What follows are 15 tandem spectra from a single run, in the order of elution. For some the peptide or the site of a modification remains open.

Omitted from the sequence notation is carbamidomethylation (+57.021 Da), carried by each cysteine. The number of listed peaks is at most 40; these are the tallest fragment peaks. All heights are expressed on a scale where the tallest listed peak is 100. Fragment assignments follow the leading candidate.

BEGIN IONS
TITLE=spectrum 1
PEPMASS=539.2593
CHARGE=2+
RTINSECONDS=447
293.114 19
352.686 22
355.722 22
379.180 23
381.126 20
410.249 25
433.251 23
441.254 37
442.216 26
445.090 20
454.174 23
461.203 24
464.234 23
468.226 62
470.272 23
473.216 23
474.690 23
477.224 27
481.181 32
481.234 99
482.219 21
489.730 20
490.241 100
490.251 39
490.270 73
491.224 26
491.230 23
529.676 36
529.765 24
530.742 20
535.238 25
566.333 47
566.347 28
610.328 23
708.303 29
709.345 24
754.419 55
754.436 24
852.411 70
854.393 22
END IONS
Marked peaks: 852.41 y7, 566.35 y5-H3PO4, 754.42 y7-H3PO4, 482.22 y8-NH3²⁺, 490.27 precursor-H3PO4²⁺, 530.74 precursor-NH3²⁺
Proposed sequence: PQTSPS(+79.97)PKR
Confidence in the match: less likely
Competing matches: PQTS(+79.97)PSPKR, less likely
The site of the modification is ambiguous.

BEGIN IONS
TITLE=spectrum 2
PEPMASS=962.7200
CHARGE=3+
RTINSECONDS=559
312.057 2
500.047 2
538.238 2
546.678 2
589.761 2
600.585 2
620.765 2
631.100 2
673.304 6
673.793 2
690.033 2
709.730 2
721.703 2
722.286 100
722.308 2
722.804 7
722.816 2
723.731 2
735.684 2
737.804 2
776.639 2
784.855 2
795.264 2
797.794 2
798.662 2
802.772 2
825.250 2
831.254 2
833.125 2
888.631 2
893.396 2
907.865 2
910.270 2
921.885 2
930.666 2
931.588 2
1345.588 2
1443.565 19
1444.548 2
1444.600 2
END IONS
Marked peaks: none
Proposed sequence: no peptide assigned

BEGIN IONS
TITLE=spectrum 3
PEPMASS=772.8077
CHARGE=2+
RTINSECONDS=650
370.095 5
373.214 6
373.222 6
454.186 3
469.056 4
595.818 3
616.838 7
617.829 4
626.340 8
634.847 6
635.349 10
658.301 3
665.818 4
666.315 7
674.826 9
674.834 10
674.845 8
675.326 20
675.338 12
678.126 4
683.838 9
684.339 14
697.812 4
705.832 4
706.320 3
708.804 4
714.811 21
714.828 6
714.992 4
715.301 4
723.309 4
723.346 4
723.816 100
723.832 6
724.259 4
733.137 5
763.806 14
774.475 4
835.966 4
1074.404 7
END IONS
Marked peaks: 373.22 y3 +PTR, 1074.40 b9-H3PO4, 723.82 precursor-H3PO4²⁺, 763.81 precursor-H2O²⁺
Proposed sequence: RS(+79.97)S(+79.97)LSSRGT(+79.97)PTR
Confidence in the match: less likely
Competing matches: RS(+79.97)SLSS(+79.97)RGT(+79.97)PTR, less likely; RS(+79.97)SLS(+79.97)SRGT(+79.97)PTR, less likely; RSS(+79.97)LS(+79.97)SRGT(+79.97)PTR, less likely
The site of the modification is ambiguous.

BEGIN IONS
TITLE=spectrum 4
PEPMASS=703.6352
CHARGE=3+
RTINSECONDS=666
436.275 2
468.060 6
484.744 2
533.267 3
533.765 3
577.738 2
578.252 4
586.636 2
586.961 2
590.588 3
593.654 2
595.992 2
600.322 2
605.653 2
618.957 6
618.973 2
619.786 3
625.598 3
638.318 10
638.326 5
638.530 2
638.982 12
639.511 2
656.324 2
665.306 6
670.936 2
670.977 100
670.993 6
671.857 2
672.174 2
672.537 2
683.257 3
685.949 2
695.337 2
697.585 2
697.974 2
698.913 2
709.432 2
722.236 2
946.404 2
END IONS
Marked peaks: 484.74 y8²⁺, 533.27 y9²⁺ +P, 618.96 y17³⁺, 695.34 y13-H3PO4²⁺, 946.40 b10-H3PO4, 670.98 precursor-H3PO4³⁺, 697.97 precursor-NH3³⁺, 533.77 y9²⁺ 13C
Proposed sequence: SS(+79.97)PAAKPGST(+79.97)PSRPSS(+79.97)AKR
Confidence in the match: less likely
Competing matches: SS(+79.97)PAAKPGST(+79.97)PSRPS(+79.97)SAKR, less likely; SS(+79.97)PAAKPGS(+79.97)TPSRPSS(+79.97)AKR, less likely; SS(+79.97)PAAKPGST(+79.97)PS(+79.97)RPSSAKR, less likely
The site of the modification is ambiguous.

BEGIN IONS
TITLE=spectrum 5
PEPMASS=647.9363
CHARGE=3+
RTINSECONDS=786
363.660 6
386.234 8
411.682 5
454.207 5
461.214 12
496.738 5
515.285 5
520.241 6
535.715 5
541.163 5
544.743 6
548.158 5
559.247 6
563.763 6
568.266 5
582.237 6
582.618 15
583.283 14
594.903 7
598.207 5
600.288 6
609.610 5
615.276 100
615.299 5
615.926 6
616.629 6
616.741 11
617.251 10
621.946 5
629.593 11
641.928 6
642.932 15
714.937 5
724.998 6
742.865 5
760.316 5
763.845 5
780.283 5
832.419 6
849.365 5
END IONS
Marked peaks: 386.23 y4, 515.29 y5 +E, 760.32 y14²⁺, 582.24 b10²⁺, 411.68 b7-H3PO4²⁺, 461.21 b8-H3PO4²⁺, 616.74 b11-H3PO4²⁺, 849.37 b16-H3PO4²⁺, 615.28 precursor-H3PO4³⁺, 641.93 precursor-H2O³⁺
Proposed sequence: RVS(+79.97)SSRS(+79.97)VSGS(+79.97)PEPAAK
Confidence in the match: less likely
Competing matches: RVS(+79.97)SS(+79.97)RSVSGS(+79.97)PEPAAK, less likely; RVS(+79.97)S(+79.97)SRSVSGS(+79.97)PEPAAK, less likely; RVSSS(+79.97)RS(+79.97)VSGS(+79.97)PEPAAK, less likely
The site of the modification is ambiguous.

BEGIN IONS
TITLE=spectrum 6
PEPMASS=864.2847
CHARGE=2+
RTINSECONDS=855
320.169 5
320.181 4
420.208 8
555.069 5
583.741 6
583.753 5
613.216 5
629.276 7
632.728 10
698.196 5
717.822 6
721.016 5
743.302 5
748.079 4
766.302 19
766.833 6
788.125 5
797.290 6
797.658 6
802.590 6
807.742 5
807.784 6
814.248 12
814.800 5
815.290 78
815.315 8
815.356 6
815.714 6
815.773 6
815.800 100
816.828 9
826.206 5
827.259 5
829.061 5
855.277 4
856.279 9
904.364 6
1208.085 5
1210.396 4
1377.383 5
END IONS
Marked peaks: 420.21 y4, 320.17 b2 +RY, 826.21 b6, 698.20 b11²⁺, 613.22 b5-H3PO4, 1210.40 b10-H3PO4, 1377.38 b11-H2O, 815.29 precursor-H3PO4²⁺, 855.28 precursor-H2O²⁺
Proposed sequence: RYS(+79.97)GS(+79.97)DS(+79.97)DSISEGK
Confidence in the match: less likely
Competing matches: RYS(+79.97)GS(+79.97)DSDS(+79.97)ISEGK, less likely; RY(+79.97)SGS(+79.97)DS(+79.97)DSISEGK, less likely; RY(+79.97)SGS(+79.97)DSDS(+79.97)ISEGK, less likely
The site of the modification is ambiguous.

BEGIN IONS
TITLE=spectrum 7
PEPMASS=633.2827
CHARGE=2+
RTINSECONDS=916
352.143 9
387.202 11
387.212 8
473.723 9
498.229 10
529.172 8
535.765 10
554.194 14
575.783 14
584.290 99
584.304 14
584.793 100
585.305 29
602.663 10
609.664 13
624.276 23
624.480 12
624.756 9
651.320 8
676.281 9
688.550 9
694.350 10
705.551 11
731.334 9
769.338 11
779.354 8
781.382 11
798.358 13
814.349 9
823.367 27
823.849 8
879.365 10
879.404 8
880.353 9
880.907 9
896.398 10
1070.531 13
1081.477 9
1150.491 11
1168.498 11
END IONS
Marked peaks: 387.20 y3 +PDR, 554.19 y4 +S(+79.97), 896.40 y7 +QTL, 1081.48 y9 +GQ, 1168.50 y10 +S, 498.23 b5, 879.37 b8 +TLS(+79.97), 1070.53 y10-H3PO4, 1150.49 y10-H2O, 535.77 y10-H3PO4²⁺, 694.35 b7-H2O, 781.38 b8-H3PO4, 584.29 precursor-H3PO4²⁺, 624.28 precursor-H2O²⁺, 624.76 precursor-NH3²⁺, 584.79 precursor-H3PO4²⁺ 13C
Proposed sequence: PSGQQTLS(+79.97)PDR
Confidence in the match: highly likely
Competing matches: PSGQQT(+79.97)LSPDR, less likely
The site of the modification is ambiguous.

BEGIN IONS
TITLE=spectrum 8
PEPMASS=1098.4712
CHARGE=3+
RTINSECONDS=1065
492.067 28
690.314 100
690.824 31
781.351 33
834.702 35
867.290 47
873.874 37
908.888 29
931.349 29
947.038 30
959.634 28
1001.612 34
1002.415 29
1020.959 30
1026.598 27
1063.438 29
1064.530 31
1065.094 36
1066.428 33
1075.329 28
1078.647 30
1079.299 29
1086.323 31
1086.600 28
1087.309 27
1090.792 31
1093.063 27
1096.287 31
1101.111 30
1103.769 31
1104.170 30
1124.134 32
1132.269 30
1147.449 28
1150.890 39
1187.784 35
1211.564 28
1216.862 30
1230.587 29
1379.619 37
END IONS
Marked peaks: 1064.53 y10
Proposed sequence: EEN(+0.98)TGNEEVEDGTEETLSQHSDGIVEYGPK
Confidence in the match: less likely
Competing matches: EENTGN(+0.98)EEVEDGTEETLSQHSDGIVEYGPK, less likely; LFCETCDM(+15.99)LTCHSCLVVEHKEHRCR, less likely; EENTGNEEVEDGTEETLSQHSDGIVEYGPK picked at isotope +1, less likely

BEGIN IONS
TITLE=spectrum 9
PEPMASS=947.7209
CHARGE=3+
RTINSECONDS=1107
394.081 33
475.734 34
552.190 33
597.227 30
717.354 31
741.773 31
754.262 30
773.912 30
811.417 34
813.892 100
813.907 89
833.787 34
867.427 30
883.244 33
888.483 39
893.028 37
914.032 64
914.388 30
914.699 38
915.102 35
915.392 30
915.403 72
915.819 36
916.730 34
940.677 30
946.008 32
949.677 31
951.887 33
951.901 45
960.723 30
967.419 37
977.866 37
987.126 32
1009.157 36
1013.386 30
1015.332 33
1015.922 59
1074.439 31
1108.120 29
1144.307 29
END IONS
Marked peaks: none
Proposed sequence: no confident match

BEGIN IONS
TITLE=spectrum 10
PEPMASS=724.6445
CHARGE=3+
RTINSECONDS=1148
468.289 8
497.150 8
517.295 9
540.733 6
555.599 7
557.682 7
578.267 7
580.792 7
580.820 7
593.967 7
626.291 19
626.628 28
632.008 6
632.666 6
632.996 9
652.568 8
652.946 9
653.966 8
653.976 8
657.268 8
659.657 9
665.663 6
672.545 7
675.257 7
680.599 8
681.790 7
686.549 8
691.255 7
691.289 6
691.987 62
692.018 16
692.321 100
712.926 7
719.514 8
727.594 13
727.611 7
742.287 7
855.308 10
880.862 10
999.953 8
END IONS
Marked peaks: 468.29 y4, 517.30 y9²⁺, 626.29 y17³⁺, 691.99 precursor-H3PO4³⁺, 626.63 y17³⁺ 13C, 692.32 precursor-H3PO4³⁺ 13C
Proposed sequence: GGT(+79.97)PAGS(+79.97)ARGS(+79.97)PTRPNPPVR
Confidence in the match: about even

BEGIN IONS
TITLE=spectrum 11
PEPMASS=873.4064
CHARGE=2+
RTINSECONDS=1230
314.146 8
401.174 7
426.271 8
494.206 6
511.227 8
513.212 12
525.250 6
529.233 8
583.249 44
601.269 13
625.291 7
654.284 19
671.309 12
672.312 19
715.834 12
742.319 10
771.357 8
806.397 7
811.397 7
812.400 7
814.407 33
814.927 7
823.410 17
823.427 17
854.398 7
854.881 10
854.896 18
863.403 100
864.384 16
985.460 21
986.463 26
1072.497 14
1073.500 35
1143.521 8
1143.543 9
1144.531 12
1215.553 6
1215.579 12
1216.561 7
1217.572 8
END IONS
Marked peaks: 672.31 y5, 986.46 b8, 1073.50 b9 +S, 742.32 y6-NH3, 525.25 b4-H2O, 654.28 b5-H2O, 864.38 precursor-NH3²⁺
Proposed sequence: EERQESRASDWHSK picked at isotope +1
Confidence in the match: less likely

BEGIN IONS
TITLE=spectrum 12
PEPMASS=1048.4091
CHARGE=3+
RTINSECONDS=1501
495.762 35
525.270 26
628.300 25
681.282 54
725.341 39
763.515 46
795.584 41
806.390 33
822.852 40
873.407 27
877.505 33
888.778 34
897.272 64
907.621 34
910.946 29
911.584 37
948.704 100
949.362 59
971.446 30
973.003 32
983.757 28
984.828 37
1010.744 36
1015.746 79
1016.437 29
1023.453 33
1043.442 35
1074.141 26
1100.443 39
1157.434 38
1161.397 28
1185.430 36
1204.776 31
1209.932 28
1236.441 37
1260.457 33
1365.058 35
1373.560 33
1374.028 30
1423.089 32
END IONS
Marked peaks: 495.76 y9²⁺, 1374.03 y25²⁺, 948.70 y26³⁺ +P, 525.27 b6, 725.34 b8 +EA, 1209.93 b23²⁺, 1236.44 y22-H2O²⁺, 1373.56 y26-H3PO4²⁺, 1015.75 precursor-H3PO4³⁺
Proposed sequence: VAEPGAEATS(+79.97)STGEES(+79.97)GS(+79.97)EHPPAVPMHNK
Confidence in the match: less likely
Competing matches: VAEPGAEATSS(+79.97)TGEES(+79.97)GS(+79.97)EHPPAVPMHNK, less likely; VAEPGAEATS(+79.97)S(+79.97)TGEESGS(+79.97)EHPPAVPMHNK, less likely; VAEPGAEATS(+79.97)S(+79.97)TGEES(+79.97)GSEHPPAVPMHNK, less likely
The site of the modification is ambiguous.

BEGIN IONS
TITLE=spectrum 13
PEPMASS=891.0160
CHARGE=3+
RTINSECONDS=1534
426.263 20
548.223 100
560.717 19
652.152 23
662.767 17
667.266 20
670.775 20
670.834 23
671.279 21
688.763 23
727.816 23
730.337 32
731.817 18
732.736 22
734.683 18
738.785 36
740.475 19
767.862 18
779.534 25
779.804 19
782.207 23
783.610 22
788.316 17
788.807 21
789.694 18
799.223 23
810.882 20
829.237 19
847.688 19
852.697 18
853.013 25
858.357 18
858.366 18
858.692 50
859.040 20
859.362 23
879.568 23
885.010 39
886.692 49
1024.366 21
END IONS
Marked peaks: none
Proposed sequence: no confident match

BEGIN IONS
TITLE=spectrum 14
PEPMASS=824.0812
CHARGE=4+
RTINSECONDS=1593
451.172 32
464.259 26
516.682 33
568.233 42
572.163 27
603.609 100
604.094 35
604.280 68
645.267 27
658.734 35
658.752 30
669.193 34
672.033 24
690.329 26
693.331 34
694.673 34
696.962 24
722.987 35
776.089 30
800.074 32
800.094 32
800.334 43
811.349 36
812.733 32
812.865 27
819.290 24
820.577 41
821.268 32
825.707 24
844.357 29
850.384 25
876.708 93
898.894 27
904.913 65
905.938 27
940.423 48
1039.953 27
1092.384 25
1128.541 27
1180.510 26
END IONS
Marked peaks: none
Proposed sequence: no confident match

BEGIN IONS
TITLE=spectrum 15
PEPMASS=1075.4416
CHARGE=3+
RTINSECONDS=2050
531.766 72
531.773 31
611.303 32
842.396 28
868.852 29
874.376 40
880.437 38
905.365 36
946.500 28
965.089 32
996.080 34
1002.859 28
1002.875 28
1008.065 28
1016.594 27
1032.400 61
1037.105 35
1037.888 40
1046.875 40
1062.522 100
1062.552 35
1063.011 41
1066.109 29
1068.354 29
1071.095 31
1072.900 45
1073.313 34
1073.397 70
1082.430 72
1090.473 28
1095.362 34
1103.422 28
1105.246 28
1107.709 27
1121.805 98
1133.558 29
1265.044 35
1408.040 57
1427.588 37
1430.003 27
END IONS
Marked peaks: 1062.52 y10, 531.77 y10²⁺, 1133.56 y11 +A
Proposed sequence: EEGAY(+79.97)ETGSGGAEEEAEDLSAPSAAYTAEPR
Confidence in the match: less likely

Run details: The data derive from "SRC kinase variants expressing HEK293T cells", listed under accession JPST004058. Biological source: Homo sapiens. Lysate digested with EasyPep Mini kit; phosphopeptides enriched with High-Select TiO2 kit; LC-MS/MS. Recorded for this sample: strain: HEK293T; material: cell lysate; extract: TiO2 phosphopeptide enrichment. Enzymatic digestion was performed using trypsin.